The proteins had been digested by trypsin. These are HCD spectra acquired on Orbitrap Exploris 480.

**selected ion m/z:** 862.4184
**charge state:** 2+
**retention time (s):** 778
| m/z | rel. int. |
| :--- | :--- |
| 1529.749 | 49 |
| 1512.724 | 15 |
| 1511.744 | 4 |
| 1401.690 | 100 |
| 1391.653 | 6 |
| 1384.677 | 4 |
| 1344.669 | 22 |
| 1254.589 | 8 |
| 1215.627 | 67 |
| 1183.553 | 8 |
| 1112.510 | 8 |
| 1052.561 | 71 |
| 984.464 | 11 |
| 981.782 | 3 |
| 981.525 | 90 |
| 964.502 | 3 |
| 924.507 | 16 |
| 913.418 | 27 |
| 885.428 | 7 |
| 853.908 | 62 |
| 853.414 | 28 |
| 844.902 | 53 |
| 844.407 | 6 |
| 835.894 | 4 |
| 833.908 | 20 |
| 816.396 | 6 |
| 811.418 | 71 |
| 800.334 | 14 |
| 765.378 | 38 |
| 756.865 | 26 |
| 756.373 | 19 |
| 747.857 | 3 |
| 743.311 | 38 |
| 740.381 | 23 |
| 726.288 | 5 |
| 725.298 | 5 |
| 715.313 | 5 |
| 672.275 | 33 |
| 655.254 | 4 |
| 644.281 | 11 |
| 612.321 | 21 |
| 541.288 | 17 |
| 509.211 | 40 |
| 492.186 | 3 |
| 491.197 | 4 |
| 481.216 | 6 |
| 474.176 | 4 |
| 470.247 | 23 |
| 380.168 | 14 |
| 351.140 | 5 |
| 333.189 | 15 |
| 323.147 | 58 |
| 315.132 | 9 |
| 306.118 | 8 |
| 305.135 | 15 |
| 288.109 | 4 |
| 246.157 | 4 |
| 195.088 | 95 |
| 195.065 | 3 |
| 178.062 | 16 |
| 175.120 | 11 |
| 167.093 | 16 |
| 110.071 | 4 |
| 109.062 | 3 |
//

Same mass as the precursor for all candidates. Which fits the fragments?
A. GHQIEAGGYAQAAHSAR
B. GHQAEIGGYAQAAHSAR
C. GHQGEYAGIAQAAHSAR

The peptide is GHQGEYAGIAQAAHSAR (C).

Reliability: 99%
Fragment assignments: 1401.690: y14 | 195.088: b2 | 981.525: y10 | 1052.561: y11 | 811.418: y8 | 1215.627: y12 | 853.908: p-NH3++ | 323.147: b3 | 1529.749: y15 | 509.211: b5 | 743.311: b7 | 765.378: y15++ | 672.275: b6 | 853.414: p-H2O++ | 913.418: b9 | 756.865: y15-NH3++ | 740.381: y7 | 470.247: y4 | 1344.669: y13 | 612.321: y6 | 833.908: y16++ | 756.373: y15-H2O++ | 541.288: y5 | 924.507: y9 | 167.093: a2 | 1512.724: y15-NH3 | 305.135: b3-H2O | 333.189: y3 | 800.334: b8 | 380.168: b4 | 984.464: b10 | 644.281: a6 | 175.120: y1 | 315.132: int. QGE | 306.118: b3-NH3 | 1183.553: b12 | 1254.589: b13 | 1112.510: b11 | 885.428: a9 | 1391.653: b14 | 481.216: a5 | 715.313: a7 | 725.298: b7-H2O | 726.288: b7-NH3 | 655.254: b6-NH3 | 1511.744: y15-H2O | 246.157: y2 | 110.071: Imm-H | 491.197: b5-H2O | 492.186: b5-NH3 | 964.502: y10-NH3